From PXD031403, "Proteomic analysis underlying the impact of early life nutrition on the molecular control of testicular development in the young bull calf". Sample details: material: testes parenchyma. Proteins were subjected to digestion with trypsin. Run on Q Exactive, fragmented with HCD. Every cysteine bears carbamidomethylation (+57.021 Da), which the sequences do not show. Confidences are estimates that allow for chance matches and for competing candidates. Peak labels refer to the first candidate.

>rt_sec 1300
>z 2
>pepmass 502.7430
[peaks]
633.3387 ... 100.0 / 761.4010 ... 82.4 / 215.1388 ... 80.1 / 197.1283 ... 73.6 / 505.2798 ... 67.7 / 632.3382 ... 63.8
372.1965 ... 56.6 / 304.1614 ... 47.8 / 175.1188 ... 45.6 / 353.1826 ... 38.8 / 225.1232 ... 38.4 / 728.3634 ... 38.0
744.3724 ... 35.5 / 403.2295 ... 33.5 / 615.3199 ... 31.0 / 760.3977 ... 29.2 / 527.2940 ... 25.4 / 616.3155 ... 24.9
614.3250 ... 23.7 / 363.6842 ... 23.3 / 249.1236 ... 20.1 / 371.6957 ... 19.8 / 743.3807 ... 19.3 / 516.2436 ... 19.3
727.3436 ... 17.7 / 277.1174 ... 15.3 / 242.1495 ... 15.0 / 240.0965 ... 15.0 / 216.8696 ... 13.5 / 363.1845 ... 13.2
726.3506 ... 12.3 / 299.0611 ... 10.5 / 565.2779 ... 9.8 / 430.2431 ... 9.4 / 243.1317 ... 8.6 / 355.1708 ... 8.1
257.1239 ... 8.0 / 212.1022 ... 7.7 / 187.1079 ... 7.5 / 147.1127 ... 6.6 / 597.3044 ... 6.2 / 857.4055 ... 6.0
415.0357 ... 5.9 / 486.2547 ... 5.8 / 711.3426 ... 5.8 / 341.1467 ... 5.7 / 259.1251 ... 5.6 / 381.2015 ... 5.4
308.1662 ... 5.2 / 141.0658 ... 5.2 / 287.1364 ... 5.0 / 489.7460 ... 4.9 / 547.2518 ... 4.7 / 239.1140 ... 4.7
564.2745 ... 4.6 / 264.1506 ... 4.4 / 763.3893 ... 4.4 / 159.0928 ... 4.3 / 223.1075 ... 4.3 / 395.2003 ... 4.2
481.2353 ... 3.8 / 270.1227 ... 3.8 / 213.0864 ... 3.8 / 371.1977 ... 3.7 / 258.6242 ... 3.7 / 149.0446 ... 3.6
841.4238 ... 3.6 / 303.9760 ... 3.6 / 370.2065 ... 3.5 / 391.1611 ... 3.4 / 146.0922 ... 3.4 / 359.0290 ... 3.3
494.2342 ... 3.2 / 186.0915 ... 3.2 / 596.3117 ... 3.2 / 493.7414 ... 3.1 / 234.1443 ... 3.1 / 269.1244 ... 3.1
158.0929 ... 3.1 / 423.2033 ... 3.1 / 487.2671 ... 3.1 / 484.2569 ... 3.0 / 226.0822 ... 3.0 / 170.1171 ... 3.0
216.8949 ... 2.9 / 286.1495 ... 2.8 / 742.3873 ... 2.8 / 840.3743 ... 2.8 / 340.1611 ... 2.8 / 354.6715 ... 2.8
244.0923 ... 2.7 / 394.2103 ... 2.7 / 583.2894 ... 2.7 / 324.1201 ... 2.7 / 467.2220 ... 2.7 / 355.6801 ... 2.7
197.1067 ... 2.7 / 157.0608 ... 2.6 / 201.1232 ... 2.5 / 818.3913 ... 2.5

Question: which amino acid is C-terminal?
R = arginine.

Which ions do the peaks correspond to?
| m/z | ion |
|---|---|
| 175.1188 | y1 |
| 430.2431 | y4 |
| 527.2940 | y5 |
| 264.1506 | y5++ |
| 614.3250 | y6 |
| 728.3634 | y7 |
| 857.4055 | y8 |
| 277.1174 | b2 |
| 391.1611 | b3 |
| 158.0929 | y1-NH3 |
| 596.3117 | y6-H2O |
| 597.3044 | y6-NH3 |
| 711.3426 | y7-NH3 |
| 355.6801 | y7-H2O++ |
| 249.1236 | a2 |
| 493.7414 | prec-H2O++ |
| 494.2342 | prec-NH3++ |

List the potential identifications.
* FENSPPTGR, secure

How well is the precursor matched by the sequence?
The theoretical value, m/z 502.7434, yields a relative error of -0.9 ppm.